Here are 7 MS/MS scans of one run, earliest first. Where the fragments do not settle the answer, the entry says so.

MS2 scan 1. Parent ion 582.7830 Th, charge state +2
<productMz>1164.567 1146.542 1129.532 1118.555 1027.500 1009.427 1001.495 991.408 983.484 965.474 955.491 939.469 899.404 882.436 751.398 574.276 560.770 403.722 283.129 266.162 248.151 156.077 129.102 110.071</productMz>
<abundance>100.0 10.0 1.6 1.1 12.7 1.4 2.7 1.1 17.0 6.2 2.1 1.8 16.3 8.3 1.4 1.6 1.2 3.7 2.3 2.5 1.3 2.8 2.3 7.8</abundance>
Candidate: HKNRTNMTY
Confidence in the match: very high, 99%
Chemical formula: C48H77N17O15S
Precursor error: +0.7 ppm
Bonds covered: 5 of 8
Labelled peaks:
* 110.071 = immonium H
* 248.151 = b2-H2O
* 266.162 = b2
* 283.129 = y2
* 751.398 = b6
* 882.436 = b7
* 899.404 = y7
* 955.491 = a8
* 965.474 = b8-H2O
* 983.484 = b8
* 1027.500 = y8

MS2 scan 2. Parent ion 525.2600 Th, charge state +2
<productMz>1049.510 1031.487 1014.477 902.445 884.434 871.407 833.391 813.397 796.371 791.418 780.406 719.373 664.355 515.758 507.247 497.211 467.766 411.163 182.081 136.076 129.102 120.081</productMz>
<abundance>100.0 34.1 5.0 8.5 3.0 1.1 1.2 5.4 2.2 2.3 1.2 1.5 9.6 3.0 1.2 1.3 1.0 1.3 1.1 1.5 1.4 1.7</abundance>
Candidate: QAADRRDAF
Confidence in the match: high, 90%
Chemical formula: C43H68N16O15
Precursor error: +0.4 ppm
Bonds covered: 3 of 8
Labelled peaks:
* 120.081 = immonium F
* 664.355 = y5
* 796.371 = b7-NH3
* 813.397 = b7
* 833.391 = y7-NH3
* 884.434 = b8
* 1049.510 = precursor

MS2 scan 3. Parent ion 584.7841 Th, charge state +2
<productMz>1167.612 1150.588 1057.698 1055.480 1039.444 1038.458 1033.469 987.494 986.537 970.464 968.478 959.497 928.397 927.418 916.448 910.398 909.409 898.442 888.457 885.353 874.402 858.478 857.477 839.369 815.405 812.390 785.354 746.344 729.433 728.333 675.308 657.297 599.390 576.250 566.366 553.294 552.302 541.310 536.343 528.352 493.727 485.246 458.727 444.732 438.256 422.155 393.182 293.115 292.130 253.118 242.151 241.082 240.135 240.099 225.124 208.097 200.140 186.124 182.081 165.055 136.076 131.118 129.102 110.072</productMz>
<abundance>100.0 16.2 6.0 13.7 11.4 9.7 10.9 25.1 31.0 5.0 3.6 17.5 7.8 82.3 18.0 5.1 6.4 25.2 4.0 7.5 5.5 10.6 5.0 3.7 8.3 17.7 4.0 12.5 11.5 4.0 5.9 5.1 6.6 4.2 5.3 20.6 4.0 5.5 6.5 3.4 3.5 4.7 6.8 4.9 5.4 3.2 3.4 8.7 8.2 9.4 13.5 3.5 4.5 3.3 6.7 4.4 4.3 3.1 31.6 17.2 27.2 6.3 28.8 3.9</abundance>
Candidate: LQDSRTNTAY
Confidence in the match: very high, 99%
Chemical formula: C48H77N15O19
Precursor error: +1.4 ppm
Bonds covered: 6 of 9
Labelled peaks:
* 136.076 = immonium Y
* 182.081 = y1
* 225.124 = b2-NH3
* 242.151 = b2
* 253.118 = y2
* 458.727 = b8^2
* 485.246 = b9-H2O^2
* 812.390 = y7
* 815.405 = b7
* 888.457 = a8
* 898.442 = b8-H2O
* 909.409 = y8-H2O
* 910.398 = y8-NH3
* 916.448 = b8
* 927.418 = y8
* 959.497 = a9
* 970.464 = b9-NH3
* 987.494 = b9
* 1038.458 = y9-NH3
* 1055.480 = y9

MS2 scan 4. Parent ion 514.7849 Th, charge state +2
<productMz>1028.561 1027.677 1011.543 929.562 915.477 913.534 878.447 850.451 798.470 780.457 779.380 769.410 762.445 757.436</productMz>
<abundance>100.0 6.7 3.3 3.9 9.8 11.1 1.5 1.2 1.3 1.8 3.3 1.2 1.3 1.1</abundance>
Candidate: DRNLRNQL
Confidence in the match: high, 90%
Chemical formula: C41H73N17O14
Precursor error: +2.9 ppm
Bonds covered: 3 of 7
Labelled peaks:
* 757.436 = y6
* 769.410 = b6
* 913.534 = y7
* 1028.561 = precursor

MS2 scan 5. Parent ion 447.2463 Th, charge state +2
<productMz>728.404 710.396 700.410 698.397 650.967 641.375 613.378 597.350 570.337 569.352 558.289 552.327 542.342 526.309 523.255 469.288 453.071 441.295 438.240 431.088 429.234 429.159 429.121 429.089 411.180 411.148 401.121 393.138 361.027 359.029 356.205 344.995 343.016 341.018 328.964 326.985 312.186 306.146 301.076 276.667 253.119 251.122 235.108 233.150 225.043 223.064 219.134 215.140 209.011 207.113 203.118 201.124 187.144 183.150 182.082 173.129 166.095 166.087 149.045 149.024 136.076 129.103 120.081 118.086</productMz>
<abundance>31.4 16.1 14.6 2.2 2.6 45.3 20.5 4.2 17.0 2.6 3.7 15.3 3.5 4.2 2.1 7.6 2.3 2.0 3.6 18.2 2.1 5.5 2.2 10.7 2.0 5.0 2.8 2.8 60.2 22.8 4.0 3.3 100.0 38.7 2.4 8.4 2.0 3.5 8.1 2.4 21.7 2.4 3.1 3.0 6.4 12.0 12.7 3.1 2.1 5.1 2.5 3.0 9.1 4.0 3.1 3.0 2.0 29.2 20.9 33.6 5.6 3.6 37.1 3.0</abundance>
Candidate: RQALTASF
Confidence in the match: very high, 99%
Chemical formula: C39H64N12O12
Precursor error: +1.5 ppm
Bonds covered: 5 of 7
Labelled peaks:
* 120.081 = immonium F
* 166.087 = y1
* 235.108 = y2-H2O
* 253.119 = y2
* 276.667 = b5-H2O^2
* 306.146 = y3-H2O
* 312.186 = b6-H2O^2
* 356.205 = b3
* 438.240 = precursor-H2O^2
* 441.295 = a4
* 469.288 = b4
* 542.342 = a5
* 552.327 = b5-H2O
* 570.337 = b5
* 613.378 = a6
* 641.375 = b6
* 700.410 = a7
* 710.396 = b7-H2O
* 728.404 = b7

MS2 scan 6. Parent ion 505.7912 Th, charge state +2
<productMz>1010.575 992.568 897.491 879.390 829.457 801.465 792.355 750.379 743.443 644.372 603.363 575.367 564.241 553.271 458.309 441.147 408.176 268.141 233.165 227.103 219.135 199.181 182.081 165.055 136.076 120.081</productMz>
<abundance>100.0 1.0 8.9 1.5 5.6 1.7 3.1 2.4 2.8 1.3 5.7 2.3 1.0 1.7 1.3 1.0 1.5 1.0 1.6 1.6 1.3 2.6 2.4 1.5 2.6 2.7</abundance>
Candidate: [Gln->pyro-Glu]-QRVADRLGL
Confidence in the match: high, 90%
Chemical formula: C43H75N15O13
Precursor error: +1.0 ppm
Bonds covered: 3 of 8
Labelled peaks:
* 268.141 = b2
* 458.309 = y4
* 553.271 = b5
* 644.372 = y6
* 743.443 = y7
* 1010.575 = precursor

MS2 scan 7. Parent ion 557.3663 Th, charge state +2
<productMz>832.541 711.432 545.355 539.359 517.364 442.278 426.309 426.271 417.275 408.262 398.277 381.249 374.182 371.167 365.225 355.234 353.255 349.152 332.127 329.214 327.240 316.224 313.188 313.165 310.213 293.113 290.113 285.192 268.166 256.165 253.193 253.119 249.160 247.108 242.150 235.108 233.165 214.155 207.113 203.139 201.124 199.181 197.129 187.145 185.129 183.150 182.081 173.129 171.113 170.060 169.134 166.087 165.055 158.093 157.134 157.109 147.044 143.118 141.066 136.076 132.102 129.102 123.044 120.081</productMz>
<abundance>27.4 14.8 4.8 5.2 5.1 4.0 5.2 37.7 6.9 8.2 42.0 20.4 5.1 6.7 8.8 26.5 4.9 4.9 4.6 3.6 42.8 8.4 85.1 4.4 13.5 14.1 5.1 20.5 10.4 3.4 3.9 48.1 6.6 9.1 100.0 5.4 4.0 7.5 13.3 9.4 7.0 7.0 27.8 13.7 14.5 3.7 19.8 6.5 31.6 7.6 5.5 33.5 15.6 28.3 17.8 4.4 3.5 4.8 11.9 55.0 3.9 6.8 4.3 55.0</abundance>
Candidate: ALLGLTKTLAI
Confidence in the match: moderate, 80%
Labelled peaks:
* 132.102 = y1
* 157.134 = a2
* 185.129 = b2
* 203.139 = y2
* 316.224 = y3
* 327.240 = a4
* 355.234 = b4
* 417.275 = y4

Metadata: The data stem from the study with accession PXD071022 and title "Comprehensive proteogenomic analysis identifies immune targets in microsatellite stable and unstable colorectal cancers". The sample was obtained from Homo sapiens. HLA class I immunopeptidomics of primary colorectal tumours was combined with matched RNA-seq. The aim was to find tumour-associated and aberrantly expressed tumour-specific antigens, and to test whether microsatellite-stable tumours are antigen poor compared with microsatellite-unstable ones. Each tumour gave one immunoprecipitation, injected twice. Protease: none. Spectra were acquired on Orbitrap Ascend.